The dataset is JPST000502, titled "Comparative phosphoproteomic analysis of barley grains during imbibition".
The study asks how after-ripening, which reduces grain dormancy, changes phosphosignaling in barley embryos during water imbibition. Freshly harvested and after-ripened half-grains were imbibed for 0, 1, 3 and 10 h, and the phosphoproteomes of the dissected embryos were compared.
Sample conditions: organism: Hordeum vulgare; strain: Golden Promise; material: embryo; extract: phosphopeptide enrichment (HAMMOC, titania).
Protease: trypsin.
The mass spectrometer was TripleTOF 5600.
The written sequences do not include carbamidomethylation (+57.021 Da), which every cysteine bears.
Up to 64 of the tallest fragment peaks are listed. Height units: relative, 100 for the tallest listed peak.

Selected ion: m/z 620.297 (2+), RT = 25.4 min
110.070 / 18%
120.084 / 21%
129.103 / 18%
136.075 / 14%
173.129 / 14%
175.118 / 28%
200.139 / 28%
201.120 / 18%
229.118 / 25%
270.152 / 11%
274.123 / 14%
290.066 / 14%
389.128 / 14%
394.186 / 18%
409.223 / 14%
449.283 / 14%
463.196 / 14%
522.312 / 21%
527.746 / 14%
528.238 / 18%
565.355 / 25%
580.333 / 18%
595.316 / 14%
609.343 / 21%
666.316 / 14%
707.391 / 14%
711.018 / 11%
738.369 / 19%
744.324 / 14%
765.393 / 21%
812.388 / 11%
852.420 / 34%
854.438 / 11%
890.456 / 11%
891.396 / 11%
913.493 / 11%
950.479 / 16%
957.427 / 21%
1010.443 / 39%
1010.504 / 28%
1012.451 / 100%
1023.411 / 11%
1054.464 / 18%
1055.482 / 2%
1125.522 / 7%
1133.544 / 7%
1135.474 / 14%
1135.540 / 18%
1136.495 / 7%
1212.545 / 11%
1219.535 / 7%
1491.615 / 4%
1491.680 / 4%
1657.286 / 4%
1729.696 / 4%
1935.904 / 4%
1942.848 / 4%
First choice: NLCNESIFSR (confidence 90%)
Theoretical neutral mass: 1238.5714 Da
Intensity explained: 29%
Fragment ions:
110.070 / 18% unassigned
120.084 / 21% unassigned
129.103 / 18% unassigned
136.075 / 14% unassigned
173.129 / 14% unassigned
175.118 / 28% y(1)
200.139 / 28% a(2)
201.120 / 18% unassigned
229.118 / 25% unassigned
270.152 / 11% unassigned
274.123 / 14% unassigned
290.066 / 14% unassigned
389.128 / 14% unassigned
394.186 / 18% unassigned
409.223 / 14% y(3)
449.283 / 14% unassigned
463.196 / 14% unassigned
522.312 / 21% y(4)
527.746 / 14% unassigned
528.238 / 18% unassigned
565.355 / 25% unassigned
580.333 / 18% unassigned
595.316 / 14% unassigned
609.343 / 21% y(5)
666.316 / 14% unassigned
707.391 / 14% unassigned
711.018 / 11% unassigned
738.369 / 19% y(6)
744.324 / 14% unassigned
765.393 / 21% unassigned
812.388 / 11% unassigned
852.420 / 34% y(7)
854.438 / 11% unassigned
890.456 / 11% unassigned
891.396 / 11% unassigned
913.493 / 11% unassigned
950.479 / 16% unassigned
957.427 / 21% unassigned
1010.443 / 39% unassigned
1010.504 / 28% unassigned
1012.451 / 100% y(8)
1023.411 / 11% unassigned
1054.464 / 18% unassigned
1055.482 / 2% unassigned
1125.522 / 7% y(9)
1133.544 / 7% unassigned
1135.474 / 14% unassigned
1135.540 / 18% unassigned
1136.495 / 7% unassigned
1212.545 / 11% unassigned
1219.535 / 7% unassigned
1491.615 / 4% unassigned
1491.680 / 4% unassigned
1657.286 / 4% unassigned
1729.696 / 4% unassigned
1935.904 / 4% unassigned
1942.848 / 4% unassigned